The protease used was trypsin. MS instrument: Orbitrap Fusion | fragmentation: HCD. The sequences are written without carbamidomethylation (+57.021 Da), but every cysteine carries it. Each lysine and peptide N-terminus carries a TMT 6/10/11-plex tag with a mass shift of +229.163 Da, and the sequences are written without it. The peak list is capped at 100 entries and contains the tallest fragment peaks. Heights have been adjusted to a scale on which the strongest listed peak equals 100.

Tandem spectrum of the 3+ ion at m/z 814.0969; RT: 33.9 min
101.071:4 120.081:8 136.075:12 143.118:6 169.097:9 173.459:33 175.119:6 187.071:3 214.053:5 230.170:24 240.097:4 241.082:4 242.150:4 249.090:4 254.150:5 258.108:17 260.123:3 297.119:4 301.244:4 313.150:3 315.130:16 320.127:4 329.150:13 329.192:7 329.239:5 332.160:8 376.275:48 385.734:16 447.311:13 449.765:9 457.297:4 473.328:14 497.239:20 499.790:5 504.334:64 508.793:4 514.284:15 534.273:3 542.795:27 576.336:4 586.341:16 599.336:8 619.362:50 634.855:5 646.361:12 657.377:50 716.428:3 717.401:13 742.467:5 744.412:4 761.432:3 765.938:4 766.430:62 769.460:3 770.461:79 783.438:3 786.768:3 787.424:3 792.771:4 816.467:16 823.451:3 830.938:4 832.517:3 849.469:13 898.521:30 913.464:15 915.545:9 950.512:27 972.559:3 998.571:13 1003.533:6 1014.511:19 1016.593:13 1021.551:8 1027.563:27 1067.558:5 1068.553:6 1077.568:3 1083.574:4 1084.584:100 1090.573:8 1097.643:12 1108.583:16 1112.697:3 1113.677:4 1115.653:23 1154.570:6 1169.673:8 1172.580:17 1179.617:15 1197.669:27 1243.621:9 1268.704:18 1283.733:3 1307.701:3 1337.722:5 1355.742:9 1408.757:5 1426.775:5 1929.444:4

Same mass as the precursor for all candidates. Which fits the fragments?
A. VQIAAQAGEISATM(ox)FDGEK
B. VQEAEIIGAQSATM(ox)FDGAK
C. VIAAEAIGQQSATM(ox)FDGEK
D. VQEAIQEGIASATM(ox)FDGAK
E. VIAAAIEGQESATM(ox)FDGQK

Answer: D
b and y ions that find a matching peak: 3 for A, 15 for B, 2 for C, 21 for D and 4 for E.

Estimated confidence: secure, 99%
What each peak is:
101.071 Imm-Q
120.081 Imm-F
187.071 internal EG
230.170 whole tag
240.097 internal QE-H2O
242.150 internal IQ
249.090 internal TM(ox)
258.108 internal QE
260.123 internal SAT
297.119 internal QEG-H2O
301.244 a1
315.130 internal QEG
320.127 internal ATM(ox)
329.239 b1
376.275 y1
447.311 y2
457.297 b2
504.334 y3
534.273 y8-H2O++
586.341 b3
619.362 y4
657.377 b4
742.467 a5
766.430 y5
770.461 b5
792.771 parent-CH4SO+++
849.469 y6-CH4SO
898.521 b6
913.464 y6
950.512 y7-CH4SO
1014.511 y7
1021.551 y8-CH4SO
1027.563 b7
1067.558 b8-NH3
1068.553 b8-NH3 13C
1084.584 b8
1108.583 y9-CH4SO
1154.570 y9-H2O
1169.673 a9
1172.580 y9
1179.617 y10-CH4SO
1197.669 b9
1243.621 y10
1268.704 b10
1337.722 b11-H2O
1355.742 b11
1408.757 b12-H2O
1426.775 b12